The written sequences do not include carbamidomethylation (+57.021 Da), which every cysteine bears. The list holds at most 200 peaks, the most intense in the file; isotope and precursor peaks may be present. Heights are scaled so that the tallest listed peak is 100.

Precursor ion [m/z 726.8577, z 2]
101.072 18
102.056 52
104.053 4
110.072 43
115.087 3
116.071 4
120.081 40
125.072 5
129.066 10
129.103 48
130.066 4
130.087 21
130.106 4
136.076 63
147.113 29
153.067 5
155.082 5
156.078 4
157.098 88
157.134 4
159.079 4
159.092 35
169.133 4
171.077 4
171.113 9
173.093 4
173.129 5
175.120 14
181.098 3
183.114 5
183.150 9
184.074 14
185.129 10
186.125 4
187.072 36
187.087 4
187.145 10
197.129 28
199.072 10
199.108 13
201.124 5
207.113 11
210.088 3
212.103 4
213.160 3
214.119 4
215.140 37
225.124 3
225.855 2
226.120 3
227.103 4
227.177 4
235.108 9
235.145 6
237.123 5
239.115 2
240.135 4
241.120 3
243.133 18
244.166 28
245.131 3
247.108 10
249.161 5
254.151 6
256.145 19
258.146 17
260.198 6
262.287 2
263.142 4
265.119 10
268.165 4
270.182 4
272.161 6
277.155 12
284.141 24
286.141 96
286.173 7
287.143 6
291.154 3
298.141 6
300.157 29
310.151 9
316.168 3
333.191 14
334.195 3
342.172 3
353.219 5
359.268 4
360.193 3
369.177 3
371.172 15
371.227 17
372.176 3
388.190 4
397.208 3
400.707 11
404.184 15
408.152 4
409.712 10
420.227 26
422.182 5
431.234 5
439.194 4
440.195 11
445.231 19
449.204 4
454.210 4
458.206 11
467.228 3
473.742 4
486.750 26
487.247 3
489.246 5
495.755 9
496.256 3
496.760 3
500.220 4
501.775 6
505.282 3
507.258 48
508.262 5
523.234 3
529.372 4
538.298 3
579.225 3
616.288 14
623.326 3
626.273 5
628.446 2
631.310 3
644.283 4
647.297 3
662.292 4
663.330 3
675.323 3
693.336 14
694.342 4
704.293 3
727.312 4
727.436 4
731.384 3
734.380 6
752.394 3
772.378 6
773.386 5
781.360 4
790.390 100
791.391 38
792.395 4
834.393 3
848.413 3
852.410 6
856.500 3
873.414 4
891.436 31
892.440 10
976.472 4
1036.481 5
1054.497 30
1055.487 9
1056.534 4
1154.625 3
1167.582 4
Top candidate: VGEIYTPWSSWK, 99%
PTMs: none; Mass error: -5.3 ppm; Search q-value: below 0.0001; Observed mass: 1451.701 Da; Order not shown by the fragments: V1-G2
Assigned peaks:
790.39,y6+
286.14,b3+
157.10,b2+
136.08,immonium Y
102.06,immonium E
129.10,a2+
507.26,y4+
791.39,y6+ iso1
215.14,int EI-CO
187.07,int GE
159.09,immonium W
891.44,y7+
1054.50,y8+
147.11,y1+
300.16,int GEI
420.23,y3+
284.14,int PW
130.09,y1-NH3+
256.15,int PW-CO
243.13,int EI
258.15,a3+
371.17,int PWS
333.19,y2+
693.34,y5+
199.11,int TP
277.16,int IY
458.21,int PWSS
247.11,int YT-H2O
892.44,y7+ iso1
265.12,int YT
171.11,int TP-CO
772.38,y6-H2O+
287.14,b3+ iso1
237.12,int YT-CO
249.16,int IY-CO
508.26,y4+ iso1
773.39,y6-H2O+ iso1
489.25,y4-H2O+
1036.48,y8-H2O+
694.34,y5+ iso1
873.41,y7-H2O+
1167.58,y9+
792.40,y6+ iso2
644.28,int PWSSW
130.11,a2+ iso1
372.18,int PWS iso1
181.10,int TP-H2O
334.20,y2+ iso1
675.32,y5-H2O+
225.12,int EI-H2O
663.33,b6+
316.17,y2-NH3+

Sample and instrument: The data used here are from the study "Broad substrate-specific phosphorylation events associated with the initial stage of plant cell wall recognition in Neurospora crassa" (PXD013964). Taxon: Neurospora crassa. Sample conditions: strain: FGSC 2489; genotype: wild type; medium: Vogel's salts, pre-grown on 2% sucrose; treatment: cellobiose; dose: 0.5%; time: 2 minute. The digest was prepared with trypsin. Data were collected on Q Exactive.